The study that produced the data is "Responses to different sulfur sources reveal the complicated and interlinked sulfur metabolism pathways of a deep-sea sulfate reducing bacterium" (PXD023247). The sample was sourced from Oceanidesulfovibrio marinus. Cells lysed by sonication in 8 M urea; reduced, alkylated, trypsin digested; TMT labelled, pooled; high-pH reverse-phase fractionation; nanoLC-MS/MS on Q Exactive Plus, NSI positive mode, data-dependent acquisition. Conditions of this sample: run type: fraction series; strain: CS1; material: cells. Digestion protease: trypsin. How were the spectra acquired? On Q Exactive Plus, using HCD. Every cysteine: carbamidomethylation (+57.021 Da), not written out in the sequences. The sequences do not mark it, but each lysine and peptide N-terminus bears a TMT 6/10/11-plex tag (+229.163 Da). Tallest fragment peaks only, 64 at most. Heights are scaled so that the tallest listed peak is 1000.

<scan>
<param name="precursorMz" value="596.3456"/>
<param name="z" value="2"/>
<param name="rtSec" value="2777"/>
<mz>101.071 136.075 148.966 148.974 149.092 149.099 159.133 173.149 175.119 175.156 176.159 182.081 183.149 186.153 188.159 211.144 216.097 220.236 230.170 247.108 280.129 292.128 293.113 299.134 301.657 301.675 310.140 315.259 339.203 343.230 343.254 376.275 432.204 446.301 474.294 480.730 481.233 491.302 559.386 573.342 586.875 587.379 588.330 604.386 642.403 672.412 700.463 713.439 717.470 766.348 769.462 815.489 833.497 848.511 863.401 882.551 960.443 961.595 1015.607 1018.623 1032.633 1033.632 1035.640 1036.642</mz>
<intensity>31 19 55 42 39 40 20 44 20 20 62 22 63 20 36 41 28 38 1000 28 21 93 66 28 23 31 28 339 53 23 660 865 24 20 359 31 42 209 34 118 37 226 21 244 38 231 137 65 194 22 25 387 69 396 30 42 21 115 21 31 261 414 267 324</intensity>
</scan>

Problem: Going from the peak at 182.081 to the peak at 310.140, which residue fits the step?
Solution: gap=128.059; residue=glutamine (Q); residue mass=128.059

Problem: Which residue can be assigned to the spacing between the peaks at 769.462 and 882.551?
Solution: A gap of 113.089 fits leucine or isoleucine (L/I), residue mass 113.084.

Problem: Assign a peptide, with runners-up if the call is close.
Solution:
#1 LTEVPIQY (firm)

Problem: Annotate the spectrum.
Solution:
101.071,Imm-Q
136.075,Imm-Y
182.081,y1+
230.170,whole tag
292.128,y2-H2O+
293.113,y2-NH3+
310.140,y2+
315.259,a1+
343.254,b1+
573.342,b3+
672.412,b4+
769.462,b5+
882.551,b6+

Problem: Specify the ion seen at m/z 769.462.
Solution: Assignment for m/z 769.462: b5+, i.e. the first 5 residues (LTEVP), charge 1+.